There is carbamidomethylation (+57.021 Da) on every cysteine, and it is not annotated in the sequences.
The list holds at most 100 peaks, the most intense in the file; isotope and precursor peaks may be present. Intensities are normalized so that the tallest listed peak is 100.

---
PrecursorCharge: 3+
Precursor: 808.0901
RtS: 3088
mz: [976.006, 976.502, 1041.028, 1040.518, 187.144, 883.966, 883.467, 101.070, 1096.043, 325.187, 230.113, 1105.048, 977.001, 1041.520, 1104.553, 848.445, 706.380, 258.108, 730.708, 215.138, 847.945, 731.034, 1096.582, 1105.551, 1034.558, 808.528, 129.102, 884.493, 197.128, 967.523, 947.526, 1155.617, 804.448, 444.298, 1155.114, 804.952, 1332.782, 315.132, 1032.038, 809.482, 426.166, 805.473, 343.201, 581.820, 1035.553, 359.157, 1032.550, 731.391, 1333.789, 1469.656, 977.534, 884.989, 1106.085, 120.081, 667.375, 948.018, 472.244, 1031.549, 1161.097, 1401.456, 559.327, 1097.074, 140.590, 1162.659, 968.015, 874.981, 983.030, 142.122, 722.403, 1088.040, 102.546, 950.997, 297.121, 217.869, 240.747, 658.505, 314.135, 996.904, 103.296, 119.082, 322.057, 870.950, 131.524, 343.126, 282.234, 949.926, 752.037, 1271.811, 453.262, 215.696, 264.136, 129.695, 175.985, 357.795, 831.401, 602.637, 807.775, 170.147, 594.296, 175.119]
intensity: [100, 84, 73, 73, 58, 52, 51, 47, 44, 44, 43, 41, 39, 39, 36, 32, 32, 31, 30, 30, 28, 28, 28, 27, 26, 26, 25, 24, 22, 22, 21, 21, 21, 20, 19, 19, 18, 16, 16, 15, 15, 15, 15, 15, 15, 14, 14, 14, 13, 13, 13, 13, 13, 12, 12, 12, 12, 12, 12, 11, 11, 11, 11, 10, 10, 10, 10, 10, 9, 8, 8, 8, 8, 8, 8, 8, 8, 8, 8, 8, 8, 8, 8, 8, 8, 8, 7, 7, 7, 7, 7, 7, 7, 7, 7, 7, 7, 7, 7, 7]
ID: LTQEGQASFQGLKDNVFDGLVR (90%)
Precursor error: +8.1 ppm; Intensity explained: 56%; Backbone bonds with an ion: 11 of 21; Measured neutral mass: 2421.248 Da
Matched peaks:
Imm-Q	101.070
Imm-F	120.081
y1	175.119
a2	187.144
b2-H2O	197.128
b2	215.138
int(TQ)	230.113
int(QE)	258.108
int(QEG-H2O)	297.121
int(QEG)	315.132
b3-H2O	325.187
b3	343.201
int(TQE)	359.157
y4	444.298
b4	472.244
y5	559.327
y10++	581.820
y6	706.380
y7	805.473
y15++	847.945
y15++ isotope	848.445
y16++	883.467
y16++ isotope	883.966
y18++	976.006
y18++ isotope	976.502
y18++ 2nd isotope	977.001
y19++	1040.518
y19++ isotope	1041.028
y20-NH3++	1096.043
y20++	1104.553
y20++ isotope	1105.048
y20++ 2nd isotope	1105.551

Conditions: The sample was taken from Homo sapiens. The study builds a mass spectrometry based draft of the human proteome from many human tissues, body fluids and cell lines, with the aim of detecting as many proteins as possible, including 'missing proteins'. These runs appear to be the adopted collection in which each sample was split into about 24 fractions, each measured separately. Fragment ions were generated by HCD.